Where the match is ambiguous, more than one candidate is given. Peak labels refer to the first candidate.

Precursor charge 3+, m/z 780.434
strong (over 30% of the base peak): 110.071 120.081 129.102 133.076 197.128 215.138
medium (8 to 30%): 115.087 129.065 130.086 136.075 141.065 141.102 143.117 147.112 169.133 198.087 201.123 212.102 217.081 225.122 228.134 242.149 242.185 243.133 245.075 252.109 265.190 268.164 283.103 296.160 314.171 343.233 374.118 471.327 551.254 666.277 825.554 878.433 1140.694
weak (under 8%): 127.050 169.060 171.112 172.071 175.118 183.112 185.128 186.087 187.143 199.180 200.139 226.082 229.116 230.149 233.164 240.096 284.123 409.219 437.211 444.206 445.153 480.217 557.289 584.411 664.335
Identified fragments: 147.112 -> y1 +K | 343.233 -> y3 +PV | 471.327 -> y4 +K | 584.411 -> y5 +L | 825.554 -> y8 +GAI | 1140.694 -> y11 +SEV | 243.133 -> b2 +EL | 314.171 -> b3 +A | 129.102 -> y1-H2O | 130.086 -> y1-NH3 | 225.122 -> b2-H2O | 296.160 -> b3-H2O | 215.138 -> a2 | 228.134 -> VGA internal | 242.149 -> GAI internal | 374.118 -> DEE internal | 445.153 -> DEEA internal
Best candidate: ELAASGIDEEALSEVGAILKPVK (prob. 0.90)
Modifications: none; Molecular formula: C103H175N25O36; Share of listed intensity explained: 35%; Cleavages seen: 8 of 22; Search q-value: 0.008; Precursor neutral mass: 2338.280 Da

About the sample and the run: Protein cleavage by trypsin. The peptide ions were fragmented by HCD.